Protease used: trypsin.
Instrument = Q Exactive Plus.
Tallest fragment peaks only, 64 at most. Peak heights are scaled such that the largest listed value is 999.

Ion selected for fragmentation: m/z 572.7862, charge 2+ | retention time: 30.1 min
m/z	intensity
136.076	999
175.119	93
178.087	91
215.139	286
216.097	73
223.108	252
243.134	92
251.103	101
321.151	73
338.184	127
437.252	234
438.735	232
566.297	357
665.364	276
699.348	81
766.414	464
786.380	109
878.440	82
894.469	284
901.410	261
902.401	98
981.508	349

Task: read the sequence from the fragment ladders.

Precursor: m/z 572.7862; charge: 2+; neutral mass: 1143.558 Da.

y series (read from the C-terminus; start 19.018, water plus a proton):
y1 175.119: +156.101 = R
y2 338.184: +163.065 = Y
y3 437.252: +99.068 = V
y4 566.297: +129.045 = E
y5 665.364: +99.067 = V
y6 766.414: +101.050 = T
y7 894.469: +128.055 = Q
y8 981.508: +87.039 = S
Step from the final y ion to the whole peptide (MH+): 163.06 = Y

Answer: the peptide is YSQTVEVYR, with calculated mass 1143.556 Da.

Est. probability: 0.99
Fragment assignments:
136.08,Imm-Y
175.12,y1
216.10,internal-SQ
223.11,a2
251.10,b2
321.15,y2-NH3
338.18,y2
437.25,y3
438.74,y7-H2O++
566.30,y4
665.36,y5
766.41,y6
894.47,y7
981.51,y8